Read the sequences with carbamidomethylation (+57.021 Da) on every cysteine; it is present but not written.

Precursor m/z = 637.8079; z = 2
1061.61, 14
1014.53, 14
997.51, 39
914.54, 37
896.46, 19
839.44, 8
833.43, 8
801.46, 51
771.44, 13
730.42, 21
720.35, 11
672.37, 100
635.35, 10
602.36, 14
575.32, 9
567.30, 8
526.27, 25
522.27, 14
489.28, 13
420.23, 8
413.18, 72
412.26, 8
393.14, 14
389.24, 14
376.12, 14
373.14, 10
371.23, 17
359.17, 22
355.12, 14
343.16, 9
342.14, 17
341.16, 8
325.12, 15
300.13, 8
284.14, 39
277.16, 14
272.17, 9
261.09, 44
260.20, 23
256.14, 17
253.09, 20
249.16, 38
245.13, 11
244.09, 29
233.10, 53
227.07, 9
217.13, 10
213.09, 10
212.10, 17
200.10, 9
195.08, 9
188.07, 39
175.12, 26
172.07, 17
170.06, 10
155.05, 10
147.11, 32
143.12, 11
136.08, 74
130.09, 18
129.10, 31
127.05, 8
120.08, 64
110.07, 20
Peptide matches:
* MEDQVPWELK - secure, 99%
PTMs: none | Elemental formula: C57H87N13O18S | Matched intensity: 37% | Bonds covered: 8 of 9 | Measured neutral mass: 1273.601 Da | Order not fixed by the main ion series: M1-E2
Explained peaks: 672.37 [y5], 413.18 [internal PWE], 233.10 [a2], 261.09 [b2], 147.11 [y1], 129.10 [y1-H2O], 526.27 [internal PWEL], 260.20 [y2], 130.09 [y1-NH3], 371.23 [y3-H2O], 355.12 [internal EDQ-H2O], 389.24 [y3], 376.12 [b3], 1014.53 [y8], 771.44 [y6], 373.14 [internal EDQ], 575.32 [y4], 343.16 [internal DQV]

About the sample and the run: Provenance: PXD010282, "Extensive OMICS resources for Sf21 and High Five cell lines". Organisms in this study: Spodoptera frugiperda and Trichoplusia ni. Conditions of this sample: strain: Sf21; material: cells; extract: tryptic peptides, high pH reversed-phase prefractionated; method: MaxQuant Andromeda peak list, HCD FTMS. The digesting enzyme was trypsin. Fragments with a clear isotope pattern were recalculated as singly charged ions.